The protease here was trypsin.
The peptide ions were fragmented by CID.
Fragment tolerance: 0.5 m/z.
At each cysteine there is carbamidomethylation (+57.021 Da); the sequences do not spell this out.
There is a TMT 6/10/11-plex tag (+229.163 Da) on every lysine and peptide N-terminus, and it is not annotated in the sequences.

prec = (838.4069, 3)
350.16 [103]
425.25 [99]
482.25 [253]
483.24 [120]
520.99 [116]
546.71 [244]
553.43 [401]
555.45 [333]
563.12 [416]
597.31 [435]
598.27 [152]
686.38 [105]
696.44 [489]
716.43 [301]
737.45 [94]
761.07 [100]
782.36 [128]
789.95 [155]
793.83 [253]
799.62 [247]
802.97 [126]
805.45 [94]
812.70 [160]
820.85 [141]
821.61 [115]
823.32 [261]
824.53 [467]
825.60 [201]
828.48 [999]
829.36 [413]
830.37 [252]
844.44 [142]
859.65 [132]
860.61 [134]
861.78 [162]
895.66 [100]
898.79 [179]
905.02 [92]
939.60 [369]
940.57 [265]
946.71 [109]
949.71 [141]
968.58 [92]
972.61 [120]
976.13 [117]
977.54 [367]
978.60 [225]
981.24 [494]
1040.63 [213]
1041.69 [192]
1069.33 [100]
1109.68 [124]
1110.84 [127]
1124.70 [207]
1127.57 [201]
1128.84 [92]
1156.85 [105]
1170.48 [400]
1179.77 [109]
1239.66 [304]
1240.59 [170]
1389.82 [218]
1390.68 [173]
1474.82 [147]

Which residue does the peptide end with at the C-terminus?
The residue is arginine (R).

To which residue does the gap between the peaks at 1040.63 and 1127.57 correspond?
A gap of 86.94 fits serine (S), residue mass 87.03.

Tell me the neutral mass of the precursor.
From (m/z − 1.00728) × 3 we get 2512.199 Da.

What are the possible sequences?
GYFVQDTSFDFFNYAGLHR (very strong, 99%)

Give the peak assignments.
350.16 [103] n/a
425.25 [99] y3
482.25 [253] y4
483.24 [120] n/a
520.99 [116] n/a
546.71 [244] n/a
553.43 [401] y5
555.45 [333] n/a
563.12 [416] y9 2+
597.31 [435] b3
598.27 [152] b3 13C
686.38 [105] b10-H2O 2+
696.44 [489] b4
716.43 [301] y6
737.45 [94] y12 2+
761.07 [100] n/a
782.36 [128] n/a
789.95 [155] n/a
793.83 [253] n/a
799.62 [247] n/a
802.97 [126] n/a
805.45 [94] n/a
812.70 [160] n/a
820.85 [141] n/a
821.61 [115] n/a
823.32 [261] n/a
824.53 [467] b5
825.60 [201] b5 13C
828.48 [999] n/a
829.36 [413] n/a
830.37 [252] n/a
844.44 [142] n/a
859.65 [132] n/a
860.61 [134] n/a
861.78 [162] n/a
895.66 [100] n/a
898.79 [179] n/a
905.02 [92] n/a
939.60 [369] b6
940.57 [265] b6 13C
946.71 [109] n/a
949.71 [141] n/a
968.58 [92] n/a
972.61 [120] n/a
976.13 [117] n/a
977.54 [367] y8
978.60 [225] y8 13C
981.24 [494] b14 2+
1040.63 [213] b7
1041.69 [192] n/a
1069.33 [100] n/a
1109.68 [124] b8-H2O
1110.84 [127] n/a
1124.70 [207] y9
1127.57 [201] b8
1128.84 [92] n/a
1156.85 [105] n/a
1170.48 [400] b18 2+
1179.77 [109] n/a
1239.66 [304] y10
1240.59 [170] y10 13C
1389.82 [218] b10
1390.68 [173] b10 13C
1474.82 [147] n/a

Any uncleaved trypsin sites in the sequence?
There are none.

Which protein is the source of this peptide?
Beta-glucuronidase (Gusb, P12265), residues 197 to 215.

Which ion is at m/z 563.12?
The ion observed at m/z 563.12 is y9 2+. It represents the last 9 residues (FFNYAGLHR), charge 2+.